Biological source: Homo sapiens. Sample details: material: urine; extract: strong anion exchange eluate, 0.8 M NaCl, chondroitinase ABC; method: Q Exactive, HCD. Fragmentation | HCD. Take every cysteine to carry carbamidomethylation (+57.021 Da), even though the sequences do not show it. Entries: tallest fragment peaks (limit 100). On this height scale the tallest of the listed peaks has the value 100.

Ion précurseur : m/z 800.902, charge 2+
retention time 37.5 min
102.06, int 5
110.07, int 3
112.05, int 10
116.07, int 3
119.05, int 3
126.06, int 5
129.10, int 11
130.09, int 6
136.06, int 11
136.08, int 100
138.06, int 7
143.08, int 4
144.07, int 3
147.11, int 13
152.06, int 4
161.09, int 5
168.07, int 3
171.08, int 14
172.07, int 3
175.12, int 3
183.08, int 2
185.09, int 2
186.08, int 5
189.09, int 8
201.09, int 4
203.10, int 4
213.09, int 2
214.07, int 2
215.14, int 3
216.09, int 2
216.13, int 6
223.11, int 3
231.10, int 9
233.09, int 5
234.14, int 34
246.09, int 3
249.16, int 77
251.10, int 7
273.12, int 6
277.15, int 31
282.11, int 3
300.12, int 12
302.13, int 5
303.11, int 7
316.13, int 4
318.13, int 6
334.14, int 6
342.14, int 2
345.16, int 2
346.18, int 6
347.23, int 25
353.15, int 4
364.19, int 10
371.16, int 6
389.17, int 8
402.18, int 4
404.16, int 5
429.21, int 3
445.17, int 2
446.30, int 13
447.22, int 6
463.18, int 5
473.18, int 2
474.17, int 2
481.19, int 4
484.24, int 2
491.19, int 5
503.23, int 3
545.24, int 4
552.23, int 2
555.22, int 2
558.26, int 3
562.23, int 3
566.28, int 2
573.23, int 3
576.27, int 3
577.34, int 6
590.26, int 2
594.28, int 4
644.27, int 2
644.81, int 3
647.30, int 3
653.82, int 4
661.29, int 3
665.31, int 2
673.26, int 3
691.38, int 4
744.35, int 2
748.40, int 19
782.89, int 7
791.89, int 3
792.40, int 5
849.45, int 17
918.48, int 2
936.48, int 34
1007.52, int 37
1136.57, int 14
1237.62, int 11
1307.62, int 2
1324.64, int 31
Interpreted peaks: 147.11 (y1) | 234.14 (y2) | 347.23 (y3) | 446.30 (y4) | 577.34 (y5) | 691.38 (y6) | 748.40 (y7) | 849.45 (y8) | 936.48 (y9) | 1007.52 (y10) | 1136.57 (y11) | 1237.62 (y12) | 1324.64 (y13) | 744.35 (y14++) | 277.15 (b2) | 364.19 (b3) | 594.28 (b5) | 665.31 (b6) | 129.10 (y1-H2O) | 130.09 (y1-NH3) | 216.13 (y2-H2O) | 918.48 (y9-H2O) | 1307.62 (y13-NH3) | 653.82 (y13-H2O++) | 346.18 (b3-H2O) | 447.22 (b4-H2O) | 576.27 (b5-H2O) | 647.30 (b6-H2O) | 249.16 (a2) | 566.28 (a5) | 791.89 (precursor-H2O++) | 161.09 (internal ST-CO) | 171.08 (internal ST-H2O) | 172.07 (internal GN) | 183.08 (internal EA-H2O) | 189.09 (internal ST) | 201.09 (internal EA) | 203.10 (internal TE-CO) | 213.09 (internal TE-H2O) | 223.11 (internal YS-CO) | 231.10 (internal TE) | 233.09 (internal YS-H2O) | 246.09 (internal NM) | 251.10 (internal YS) | 273.12 (internal TGN) | 300.12 (internal STE-H2O) | 302.13 (internal TEA) | 303.11 (internal GNM) | 318.13 (internal STE) | 345.16 (internal NMV) | 389.17 (internal STEA) | 402.18 (internal GNMV) | 404.16 (internal TGNM) | 481.19 (internal YSTE) | 102.06 (E immonium) | 136.08 (Y immonium) | 792.40 (precursor-H2O++ iso1)
Peptide: IYSTEASTGNMVISK
Est. probability: 99%
Formula: C68H113N17O25S
Share of listed intensity explained: 81%
Bond coverage: 14 of 14
Source protein: Olfactomedin-4 (OLFM4, Q6UX06)
Residues: 395-409
Protein's organism: Homo sapiens
Measured neutral mass: 1599.789 Da
Residues whose order the peaks leave open: none